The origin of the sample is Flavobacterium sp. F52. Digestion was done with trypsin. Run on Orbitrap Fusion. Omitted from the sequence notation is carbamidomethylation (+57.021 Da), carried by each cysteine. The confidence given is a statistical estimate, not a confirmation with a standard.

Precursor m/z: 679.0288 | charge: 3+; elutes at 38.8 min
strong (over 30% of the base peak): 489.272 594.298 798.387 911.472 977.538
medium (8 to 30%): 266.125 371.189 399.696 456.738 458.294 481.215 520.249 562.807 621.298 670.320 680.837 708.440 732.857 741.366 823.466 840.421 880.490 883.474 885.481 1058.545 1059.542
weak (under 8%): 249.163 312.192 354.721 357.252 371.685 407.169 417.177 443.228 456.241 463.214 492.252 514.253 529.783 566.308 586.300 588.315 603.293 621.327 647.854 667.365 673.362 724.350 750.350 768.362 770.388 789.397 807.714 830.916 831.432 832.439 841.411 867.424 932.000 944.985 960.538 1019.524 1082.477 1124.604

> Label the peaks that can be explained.
y3 +PLK at 357.25, y4 +T at 458.29, y6 +HI at 708.44, y6++ at 354.72, y7 +D at 823.47, y8 +G at 880.49, y9 +P at 977.54, y9++ at 489.27, y10 +F at 1124.60, y10++ at 562.81, y12++ +GL at 647.85, y16++ at 885.48, b2 +HQ at 266.13, b4 +SQ at 481.22, b5 +L at 594.30, b6 +F at 741.37, b6++ at 371.19, b7 +G at 798.39, b7++ at 399.70, b8 +L at 911.47, b8++ at 456.24, b9 +F at 1058.55, b13++ at 732.86, b14++ +I at 789.40, b17++ +TPL at 944.99, b6-NH3 at 724.35, b15-H2O++ at 830.92, a5 at 566.31, a7 at 770.39, a8 at 883.47, p-NH3+++ at 673.36, internal-ITP at 312.19, internal-PGDH at 407.17, internal-FPGD at 417.18, internal-PGDHI at 520.25, internal-PGDHIT at 621.30, b9 13C at 1059.54

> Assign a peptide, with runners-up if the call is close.
1. HQSQLFGLFPGDHITPLK (0.99)

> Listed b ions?
b2, b4, b5, b6, b7, b8, b9, b13, b14 and b17.

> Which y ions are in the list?
y3, y4, y6, y7, y8, y9, y10, y12 and y16.